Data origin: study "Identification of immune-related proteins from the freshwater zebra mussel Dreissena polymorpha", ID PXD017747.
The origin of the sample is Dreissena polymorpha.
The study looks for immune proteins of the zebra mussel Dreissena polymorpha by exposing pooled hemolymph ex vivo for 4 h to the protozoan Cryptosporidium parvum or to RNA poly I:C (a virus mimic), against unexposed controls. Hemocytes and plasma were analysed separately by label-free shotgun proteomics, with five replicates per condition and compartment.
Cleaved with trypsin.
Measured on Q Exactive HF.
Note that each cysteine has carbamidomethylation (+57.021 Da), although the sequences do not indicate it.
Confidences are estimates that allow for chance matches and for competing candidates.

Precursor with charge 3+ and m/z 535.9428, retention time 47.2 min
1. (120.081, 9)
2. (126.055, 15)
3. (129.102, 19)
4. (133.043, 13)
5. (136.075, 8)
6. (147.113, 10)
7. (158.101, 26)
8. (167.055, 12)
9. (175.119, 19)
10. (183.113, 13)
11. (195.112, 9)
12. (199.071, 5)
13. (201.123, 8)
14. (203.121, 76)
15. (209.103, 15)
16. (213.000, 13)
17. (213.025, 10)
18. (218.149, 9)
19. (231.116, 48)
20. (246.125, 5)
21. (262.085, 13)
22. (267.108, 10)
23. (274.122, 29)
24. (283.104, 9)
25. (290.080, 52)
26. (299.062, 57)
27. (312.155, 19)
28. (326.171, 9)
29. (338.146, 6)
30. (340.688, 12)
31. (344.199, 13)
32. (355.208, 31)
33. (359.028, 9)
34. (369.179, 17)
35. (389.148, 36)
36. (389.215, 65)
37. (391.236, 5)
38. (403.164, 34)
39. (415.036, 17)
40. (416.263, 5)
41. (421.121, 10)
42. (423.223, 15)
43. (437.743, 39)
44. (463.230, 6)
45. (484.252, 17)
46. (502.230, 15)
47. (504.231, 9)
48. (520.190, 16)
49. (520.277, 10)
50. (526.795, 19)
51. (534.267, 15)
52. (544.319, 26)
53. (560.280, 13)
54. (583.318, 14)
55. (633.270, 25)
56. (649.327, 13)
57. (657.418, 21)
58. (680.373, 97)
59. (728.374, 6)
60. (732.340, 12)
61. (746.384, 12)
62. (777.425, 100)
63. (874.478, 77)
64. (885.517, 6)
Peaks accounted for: 777.425 -> y7+, 680.373 -> y6+, 874.478 -> y8+, 203.121 -> a2+, 389.215 -> y7++, 290.080 -> internal CE, 231.116 -> b2+, 437.743 -> y8++, 389.148 -> internal CEV, 403.164 -> internal ICE, 355.208 -> y3+, 274.122 -> internal IC, 633.270 -> b5+, 129.102 -> y1-H2O+, 484.252 -> y4+, 502.230 -> internal VICE, 209.103 -> internal HA, 534.267 -> internal PVEHA, 423.223 -> internal EVPP, 583.318 -> y5+, 262.085 -> internal CE-CO, 344.199 -> b3+, 133.043 -> imm(C(cam)), 560.280 -> internal PPVEH, 340.688 -> y6++, 732.340 -> b6+, 267.108 -> internal EH, 520.277 -> internal PPPVE, 147.113 -> y1+, 195.112 -> internal PP, 504.231 -> b4+, 218.149 -> y2+, 326.171 -> internal EVP, 201.123 -> y2-NH3+, 463.230 -> internal PVEH, 338.146 -> internal EHA, 391.236 -> internal VPPP, 246.125 -> internal IC-CO
ID: MVICEVPPPVEHAK
P(correct): 99%
Formula: C71H116N18O20S2 | Theoretical neutral mass: 1604.8055 Da | Error: +0.7 ppm | Matched intensity: 72% | Protein match: Sushi, von Willebrand factor type A, EGF and pentraxin domain-containing protein 1 (DPMN_082738, A0A9D3Y9T2) | Protein positions: 2962-2975 | Observed mass: 1604.807 Da | Order not shown by the fragments: M1-V2